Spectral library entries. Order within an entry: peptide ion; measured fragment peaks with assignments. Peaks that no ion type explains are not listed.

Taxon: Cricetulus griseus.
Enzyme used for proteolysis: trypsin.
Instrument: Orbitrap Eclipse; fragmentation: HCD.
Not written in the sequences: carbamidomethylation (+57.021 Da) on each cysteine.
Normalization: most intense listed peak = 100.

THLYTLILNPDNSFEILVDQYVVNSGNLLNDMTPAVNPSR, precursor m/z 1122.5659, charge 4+
[740.401, 100] y7
[473.245, 53] y4
[1069.605, 42] b9
[842.469, 38] b7
[1201.563, 38] y11
[841.450, 31] y8
[359.204, 29] y3
[955.555, 22] b8
[879.939, 19] b15 2+
[370.705, 19] y7 2+
[729.395, 17] b6
[1087.529, 16] y10
[1314.638, 16] y12
[972.500, 15] y9
[936.482, 11] b16 2+
[572.314, 9] y5
[643.354, 9] y6
[993.027, 8] b17 2+
[1799.865, 8] y17
[690.278, 7] internal PDNSFE
[1100.078, 7] b19 2+
[741.885, 7] b13 2+
[1042.577, 6] b18 2+
[407.157, 6] internal DQY
[927.977, 6] b16-NH3 2+
[1245.625, 6] b21 2+
[711.380, 5] b6-H2O
[806.396, 5] b14-H2O 2+
[506.225, 5] internal VDQY
[421.227, 5] y8 2+
[515.260, 4] b4
[616.313, 4] b5
[456.221, 4] y4-NH3
[343.160, 3] internal VDQ
Estimated probability: 99%

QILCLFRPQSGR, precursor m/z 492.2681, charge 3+
[617.328, 100] y10 2+
[560.786, 82] y9 2+
[486.265, 81] prec-H2O 3+
[480.772, 39] y8 2+
[175.119, 32] y1
[424.229, 26] y7 2+
[214.154, 19] a2
[544.282, 16] y5
[673.869, 11] y11 2+
[224.138, 9] b2-H2O
[246.126, 8] internal LC-CO
[158.092, 8] y1-NH3
[350.697, 7] y6 2+
[274.122, 6] internal LC
[242.149, 6] b2
[552.276, 6] y9-NH3 2+
[374.192, 4] y9 3+
Estimated probability: 99%

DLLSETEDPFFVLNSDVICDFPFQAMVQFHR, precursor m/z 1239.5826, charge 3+
[1407.689, 100] y11
[1260.636, 70] y10
[342.203, 44] b3
[1682.768, 39] y13
[888.448, 33] y7
[587.303, 32] y4
[1795.850, 31] y14
[686.372, 26] y5
[459.245, 23] y3
[630.812, 21] y10 2+
[1162.547, 19] y19 2+
[1688.271, 19] y28 2+
[312.177, 18] y2
[429.231, 18] b4
[540.260, 18] b5-H2O
[2211.044, 18] y18
[1399.192, 16] y23-NH3 2+
[841.889, 16] y13 2+
[817.411, 16] y6
[411.224, 13] b4-H2O
[1016.511, 13] y8
[1522.719, 13] y12
[1679.760, 13] y28-NH3 2+
[898.427, 11] y14 2+
[392.197, 11] internal PFF
[346.125, 11] internal TED
[788.369, 11] b7
Estimated probability: 99%